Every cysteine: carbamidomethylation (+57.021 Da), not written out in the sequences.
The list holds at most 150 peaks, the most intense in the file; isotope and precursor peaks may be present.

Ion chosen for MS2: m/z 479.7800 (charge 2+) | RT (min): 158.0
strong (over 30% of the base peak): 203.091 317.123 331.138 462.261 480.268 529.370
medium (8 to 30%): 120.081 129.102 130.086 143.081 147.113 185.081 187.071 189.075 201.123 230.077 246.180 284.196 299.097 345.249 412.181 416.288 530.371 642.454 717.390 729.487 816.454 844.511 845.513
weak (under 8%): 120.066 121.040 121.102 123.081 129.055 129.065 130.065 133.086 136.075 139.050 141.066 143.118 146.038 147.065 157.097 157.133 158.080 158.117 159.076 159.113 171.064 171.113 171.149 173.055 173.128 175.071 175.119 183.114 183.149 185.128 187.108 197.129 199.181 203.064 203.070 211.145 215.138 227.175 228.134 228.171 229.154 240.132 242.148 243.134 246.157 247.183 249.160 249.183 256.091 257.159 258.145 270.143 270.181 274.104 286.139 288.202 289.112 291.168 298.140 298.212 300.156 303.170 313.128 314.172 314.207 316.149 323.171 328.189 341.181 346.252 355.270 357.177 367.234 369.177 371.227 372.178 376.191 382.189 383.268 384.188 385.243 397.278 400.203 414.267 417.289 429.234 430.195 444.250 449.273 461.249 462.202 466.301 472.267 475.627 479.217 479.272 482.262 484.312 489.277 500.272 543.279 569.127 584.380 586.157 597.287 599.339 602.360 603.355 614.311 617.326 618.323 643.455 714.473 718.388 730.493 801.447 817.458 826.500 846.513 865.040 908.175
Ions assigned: 129.10 y1-H2O | 130.09 y1-NH3 | 147.11 y1 | 228.17 y2-H2O | 229.15 y2-NH3 | 230.08 b2 | 246.18 y2 | 247.18 y2 M+1 | 270.18 AVV internal | 284.20 LAV internal | 289.11 a3 | 298.14 DSL-H2O internal | 298.21 LLA internal | 299.10 b3-H2O | 314.21 SLL internal | 316.15 DSL internal | 345.25 y3 | 346.25 y3 M+1 | 385.24 SLLA internal | 397.28 LLAV internal | 412.18 b4-H2O | 416.29 y4 | 417.29 y4 M+1 | 429.23 DSLL internal | 430.20 b4 | 529.37 y5 | 530.37 y5 M+1 | 543.28 b5 | 614.31 b6 | 642.45 y6 | 643.46 y6 M+1 | 729.49 y7 | 730.49 y7 M+1 | 826.50 y8-H2O | 844.51 y8 | 845.51 y8 M+1 | 846.51 y8 M+2
Top hit: [Carbamyl]-ADSLLAVVK
Assignment confidence: 99%
Molecular formula: C42H75N11O14
Calculated monoisotopic mass: 957.5495 Da
Matched intensity: 35%
Measured neutral mass: 957.545 Da

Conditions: The analysed material came from Homo sapiens. Sample details: run type: fraction series; strain: HEK293; material: cells; dose: 250 µg peptide; fraction: 01. The proteins underwent trypsin digestion. The data were collected using HCD fragmentation.